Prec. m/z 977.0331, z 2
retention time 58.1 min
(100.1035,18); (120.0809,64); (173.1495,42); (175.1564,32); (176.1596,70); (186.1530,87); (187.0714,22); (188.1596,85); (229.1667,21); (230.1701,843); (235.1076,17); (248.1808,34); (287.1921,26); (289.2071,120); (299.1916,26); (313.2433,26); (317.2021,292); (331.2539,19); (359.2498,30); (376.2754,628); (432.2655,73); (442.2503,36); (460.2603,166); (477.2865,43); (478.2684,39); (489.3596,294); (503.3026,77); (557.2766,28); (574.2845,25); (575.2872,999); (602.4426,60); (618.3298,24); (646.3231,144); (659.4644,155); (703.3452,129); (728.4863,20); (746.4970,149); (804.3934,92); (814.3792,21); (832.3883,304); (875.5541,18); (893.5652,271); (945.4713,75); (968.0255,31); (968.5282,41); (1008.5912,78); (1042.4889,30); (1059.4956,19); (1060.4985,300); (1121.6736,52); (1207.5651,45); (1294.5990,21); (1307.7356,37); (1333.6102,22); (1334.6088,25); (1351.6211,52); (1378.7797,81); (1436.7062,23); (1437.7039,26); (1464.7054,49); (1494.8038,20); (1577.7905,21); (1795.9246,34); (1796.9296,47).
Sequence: (tmt)-SE(me)DAGELDFSGLLK(tmt)
Probability correct: 0.90
Chemical formula: C81[13C]8H143N17[15N]2O29
Calculated monoisotopic mass: 1952.0508 Da
Mass error: +0.4 ppm
Intensity explained: 88%
Backbone bonds with an ion: 13 of 13
Species: Mus musculus
Order not fixed by the main ion series: none
Fragment matches: 120.0809 (immonium F), 187.0714 (int DA), 230.1701 (cleaved tag), 235.1076 (int FS), 289.2071 (a1), 317.2021 (b1), 359.2498 (y1-NH3), 376.2754 (y1), 432.2655 (a2), 442.2503 (b2-H2O), 460.2603 (b2), 489.3596 (y2), 557.2766 (b3-H2O), 575.2872 (b3), 602.4426 (y3), 618.3298 (a4), 646.3231 (b4), 659.4644 (y4), 703.3452 (b5), 728.4863 (y5-H2O), 746.4970 (y5), 804.3934 (a6), 814.3792 (b6-H2O), 832.3883 (b6), 875.5541 (y6-H2O), 893.5652 (y6), 945.4713 (b7), 968.0255 (precursor-H2O++), 968.5282 (precursor-H2O++ isotope), 1008.5912 (y7), 1042.4889 (b8-H2O), 1060.4985 (b8), 1121.6736 (y8), 1207.5651 (b9), 1294.5990 (b10), 1307.7356 (y10), 1333.6102 (b11-H2O), 1334.6088 (b11-H2O isotope), 1351.6211 (b11), 1378.7797 (y11), 1436.7062 (a12), 1437.7039 (a12 isotope), 1464.7054 (b12), 1577.7905 (b13)

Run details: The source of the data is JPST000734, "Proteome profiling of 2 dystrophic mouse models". The sample material stems from Mus musculus. Experimental condition: strain: C57BL/6 background; material: tibialis anterior muscle; health: mixed: healthy and Duchenne muscular dystrophy models; time: 16 weeks of age; multiplexed genotypes: wild type, mdx, mdx52 (3 mice each); fraction: IEF fraction 14. The enzyme used for digestion was trypsin. Instrument: Q Exactive, HCD.